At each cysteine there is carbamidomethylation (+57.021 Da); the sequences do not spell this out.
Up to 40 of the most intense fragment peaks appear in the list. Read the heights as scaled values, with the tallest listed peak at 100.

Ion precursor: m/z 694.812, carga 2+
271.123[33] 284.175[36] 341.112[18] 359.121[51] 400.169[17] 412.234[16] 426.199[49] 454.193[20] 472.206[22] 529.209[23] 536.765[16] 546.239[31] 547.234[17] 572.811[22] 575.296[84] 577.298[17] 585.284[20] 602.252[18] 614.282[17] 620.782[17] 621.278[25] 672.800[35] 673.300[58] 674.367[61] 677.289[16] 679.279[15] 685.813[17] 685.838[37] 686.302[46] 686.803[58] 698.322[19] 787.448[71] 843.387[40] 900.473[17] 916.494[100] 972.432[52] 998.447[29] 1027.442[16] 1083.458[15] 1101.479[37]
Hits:
1. MREEFTTMGMR | 0.90
Modifications: none
Chemical formula: C56H93N17O18S3
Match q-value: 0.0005
Neutral mass: 1387.609 Da
Matched peaks: 271.12 b2-NH3 | 400.17 b3-NH3 | 529.21 b4-NH3 | 546.24 b4 | 620.78 y10-NH3^2 | 621.28 y10-NH3^2 isotope | 679.28 y6-NH3 | 685.81 prec-H2O^2 | 686.30 prec-NH3^2 | 686.80 prec-NH3^2 isotope | 843.39 y7 | 972.43 y8 | 1083.46 b9 | 1101.48 y9

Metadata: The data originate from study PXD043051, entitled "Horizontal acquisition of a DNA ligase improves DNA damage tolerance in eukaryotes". The origin of the sample is Adineta vaga. Protein digestion was performed with trypsin. Which instrument? timsTOF Pro.